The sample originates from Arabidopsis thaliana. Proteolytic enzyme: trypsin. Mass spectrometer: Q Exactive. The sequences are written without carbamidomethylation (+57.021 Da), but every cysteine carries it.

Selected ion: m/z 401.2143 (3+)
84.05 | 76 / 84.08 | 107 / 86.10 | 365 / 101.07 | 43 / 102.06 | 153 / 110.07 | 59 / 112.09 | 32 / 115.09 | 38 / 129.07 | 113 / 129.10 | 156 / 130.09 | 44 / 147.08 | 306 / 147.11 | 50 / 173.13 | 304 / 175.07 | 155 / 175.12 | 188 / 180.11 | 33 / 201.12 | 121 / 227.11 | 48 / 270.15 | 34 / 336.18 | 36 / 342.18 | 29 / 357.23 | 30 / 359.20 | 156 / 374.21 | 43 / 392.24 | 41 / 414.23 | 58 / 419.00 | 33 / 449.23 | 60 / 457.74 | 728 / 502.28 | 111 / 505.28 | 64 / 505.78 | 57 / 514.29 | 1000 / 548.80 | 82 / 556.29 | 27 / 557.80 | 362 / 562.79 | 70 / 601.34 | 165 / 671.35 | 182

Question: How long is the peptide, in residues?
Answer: Peptide length = 11 residues.

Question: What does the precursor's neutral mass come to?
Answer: 1200.621 Da, i.e. (m/z − 1.00728) × 3.

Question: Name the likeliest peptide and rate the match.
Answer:
1) SSLSRPSQPSR	99%

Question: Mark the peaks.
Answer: 84.05 immonium Q-NH3, 86.10 immonium L/I, 101.07 immonium Q, 112.09 immonium R-NH3, 147.08 a2, 173.13 int. SL-CO, 175.07 b2, 175.12 y1, 180.11 y3^2+, 201.12 int. SL, 270.15 b3-H2O, 336.18 y6^2+, 342.18 y3-NH3, 357.23 int. LSR, 359.20 y3, 414.23 y7^2+, 449.23 y8-NH3^2+, 457.74 y8^2+, 505.28 y9-H2O^2+, 505.78 y9-NH3^2+, 514.29 y9^2+, 548.80 y10-H2O^2+, 556.29 y5-H2O, 557.80 y10^2+, 671.35 y6

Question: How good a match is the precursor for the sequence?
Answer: Theoretical m/z = 401.2143, thus error = 0.0 ppm.

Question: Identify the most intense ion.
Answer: It is y9^2+ at m/z 514.29: the last 9 residues (LSRPSQPSR), charge 2+.

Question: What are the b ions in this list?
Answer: b2.

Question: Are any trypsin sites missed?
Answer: Zero.